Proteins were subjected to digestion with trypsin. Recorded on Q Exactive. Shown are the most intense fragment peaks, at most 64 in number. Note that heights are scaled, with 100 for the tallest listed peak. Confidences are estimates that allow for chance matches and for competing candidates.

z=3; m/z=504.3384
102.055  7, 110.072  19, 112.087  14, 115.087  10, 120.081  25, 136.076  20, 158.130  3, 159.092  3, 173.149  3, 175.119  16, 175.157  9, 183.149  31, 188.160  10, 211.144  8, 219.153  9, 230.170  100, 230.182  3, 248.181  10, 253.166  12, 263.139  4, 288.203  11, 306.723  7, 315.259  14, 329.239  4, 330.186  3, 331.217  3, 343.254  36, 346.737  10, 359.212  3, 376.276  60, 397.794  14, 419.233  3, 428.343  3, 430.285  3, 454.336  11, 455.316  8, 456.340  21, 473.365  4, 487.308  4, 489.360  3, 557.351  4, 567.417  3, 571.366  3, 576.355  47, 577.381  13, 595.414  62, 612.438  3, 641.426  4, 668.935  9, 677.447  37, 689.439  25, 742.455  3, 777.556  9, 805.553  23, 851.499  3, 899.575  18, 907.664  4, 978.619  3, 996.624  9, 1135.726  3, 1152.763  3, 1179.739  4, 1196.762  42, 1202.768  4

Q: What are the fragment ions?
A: 102.055 immonium E; 112.087 immonium R-NH3; 230.170 intact tag; 253.166 y_2++; 306.723 b_3++; 315.259 a_1; 343.254 b_1; 346.737 b_4-NH3++; 376.276 y_1; 428.343 a_2; 456.340 b_2; 487.308 y_2-H2O; 576.355 y_3; 595.414 b_3-NH3; 612.438 b_3; 689.439 y_4; 805.553 b_5-NH3; 899.575 y_6

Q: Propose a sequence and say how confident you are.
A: (+229.16)-LLRPIIAEK(+229.16) (99%)

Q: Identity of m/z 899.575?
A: m/z 899.575 is identified as y_6, representing the last 6 residues (PIIAEK), charge 1+.

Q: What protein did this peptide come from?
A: Serotransferrin (tfa, B8JL43), residues 87 to 95.